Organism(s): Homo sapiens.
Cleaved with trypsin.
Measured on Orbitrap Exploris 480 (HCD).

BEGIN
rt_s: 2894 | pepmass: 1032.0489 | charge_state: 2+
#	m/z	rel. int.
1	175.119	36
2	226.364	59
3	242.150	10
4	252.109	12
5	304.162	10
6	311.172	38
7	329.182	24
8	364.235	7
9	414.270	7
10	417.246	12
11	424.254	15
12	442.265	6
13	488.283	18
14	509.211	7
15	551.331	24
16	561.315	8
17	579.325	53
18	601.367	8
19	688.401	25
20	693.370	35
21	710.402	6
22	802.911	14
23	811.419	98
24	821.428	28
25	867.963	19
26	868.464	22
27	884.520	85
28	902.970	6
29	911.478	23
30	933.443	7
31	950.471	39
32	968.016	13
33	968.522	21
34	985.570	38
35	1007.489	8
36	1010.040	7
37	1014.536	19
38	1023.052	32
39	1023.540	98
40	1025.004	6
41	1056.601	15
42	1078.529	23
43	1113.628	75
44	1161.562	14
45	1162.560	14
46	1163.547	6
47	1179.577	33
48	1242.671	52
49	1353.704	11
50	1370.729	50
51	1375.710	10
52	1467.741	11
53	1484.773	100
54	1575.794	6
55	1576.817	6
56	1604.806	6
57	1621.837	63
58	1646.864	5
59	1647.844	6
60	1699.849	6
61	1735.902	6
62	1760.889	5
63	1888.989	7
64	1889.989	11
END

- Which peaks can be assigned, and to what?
  175.119 (y1 +R), 304.162 (y2 +E), 417.246 (y3 +L), 488.283 (y4 +A), 601.367 (y5 +L), 688.401 (y6 +S), 884.520 (y8 +PV), 985.570 (y9 +T), 1056.601 (y10 +A), 1113.628 (y11 +G), 1242.671 (y12 +E), 1370.729 (y13 +Q), 1484.773 (y14 +N), 1621.837 (y15 +H), 811.419 (y15^2), 867.963 (y16^2 +I), 911.478 (y17^2 +S), 968.016 (y18^2 +L), 242.150 (b3 +GAL), 329.182 (b4 +S), 442.265 (b5 +I), 579.325 (b6 +H), 693.370 (b7 +N), 821.428 (b8 +Q), 950.471 (b9 +E), 1007.489 (b10 +G), 1078.529 (b11 +A), 1179.577 (b12 +T), 1375.710 (b14 +PV), 1646.864 (b17 +SLA), 1888.989 (b19 +LE), 1353.704 (y13-NH3), 1467.741 (y14-NH3), 1604.806 (y15-NH3), 802.911 (y15-NH3^2), 902.970 (y17-NH3^2), 311.172 (b4-H2O), 424.254 (b5-H2O), 561.315 (b6-H2O), 933.443 (b9-NH3), 1161.562 (b12-H2O), 1162.560 (b12-NH3), 414.270 (a5), 551.331 (a6), 1023.052 (p-H2O^2), 1023.540 (p-NH3^2), 252.109 (int(HN)), 509.211 (int(HNQE)), 868.464 (y16^2 iso1), 968.522 (y18^2 iso1), 1889.989 (b19 iso1)

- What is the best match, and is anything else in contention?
  GALSIHNQEGATPVSLALER - 0.99